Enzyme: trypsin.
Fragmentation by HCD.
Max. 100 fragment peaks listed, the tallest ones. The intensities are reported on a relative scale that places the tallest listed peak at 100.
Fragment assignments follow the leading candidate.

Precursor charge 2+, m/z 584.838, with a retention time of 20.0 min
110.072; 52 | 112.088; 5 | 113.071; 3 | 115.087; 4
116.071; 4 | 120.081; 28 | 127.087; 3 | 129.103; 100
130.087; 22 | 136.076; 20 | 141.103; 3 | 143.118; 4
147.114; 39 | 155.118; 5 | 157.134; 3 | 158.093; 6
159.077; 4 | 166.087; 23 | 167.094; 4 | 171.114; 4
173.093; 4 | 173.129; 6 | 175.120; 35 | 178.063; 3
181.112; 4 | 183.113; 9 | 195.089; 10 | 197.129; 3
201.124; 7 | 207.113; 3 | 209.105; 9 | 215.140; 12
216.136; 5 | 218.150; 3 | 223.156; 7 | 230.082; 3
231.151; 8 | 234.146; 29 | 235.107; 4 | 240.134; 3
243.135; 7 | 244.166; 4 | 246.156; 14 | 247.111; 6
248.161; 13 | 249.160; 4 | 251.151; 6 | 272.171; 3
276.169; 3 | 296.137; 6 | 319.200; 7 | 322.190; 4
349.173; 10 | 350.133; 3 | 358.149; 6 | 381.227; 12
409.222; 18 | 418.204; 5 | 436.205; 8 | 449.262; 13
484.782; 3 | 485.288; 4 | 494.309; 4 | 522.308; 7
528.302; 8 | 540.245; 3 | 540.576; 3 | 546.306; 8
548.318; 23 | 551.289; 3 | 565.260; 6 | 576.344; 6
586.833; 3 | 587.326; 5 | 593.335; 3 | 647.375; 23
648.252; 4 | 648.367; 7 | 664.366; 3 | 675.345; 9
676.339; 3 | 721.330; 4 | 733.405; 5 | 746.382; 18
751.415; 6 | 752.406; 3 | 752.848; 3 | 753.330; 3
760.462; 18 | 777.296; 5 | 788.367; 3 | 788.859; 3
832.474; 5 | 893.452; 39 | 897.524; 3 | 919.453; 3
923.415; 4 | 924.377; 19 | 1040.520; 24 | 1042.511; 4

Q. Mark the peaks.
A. immonium H (110.072), y1-H2O (129.103), y1-NH3 (130.087), y1 (147.114), a2 (173.129), b2-H2O (183.113), b2 (201.124), a3 (244.166), y2 (248.161), int. SAH (296.137), y3 (319.200), int. AHI (322.190), a4 (381.227), b4 (409.222), y9^2 (449.262), y10^2 (484.782), y10^2 13C (485.288), a5 (494.309), b5 (522.308), y11^2 (528.302), y6 (576.344), y7 (647.375), b8-H2O (733.405), b8 (751.415), y8 (760.462), b9-H2O (832.474), y9 (897.524)

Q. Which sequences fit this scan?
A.
1. ISAHIAASVATK - secure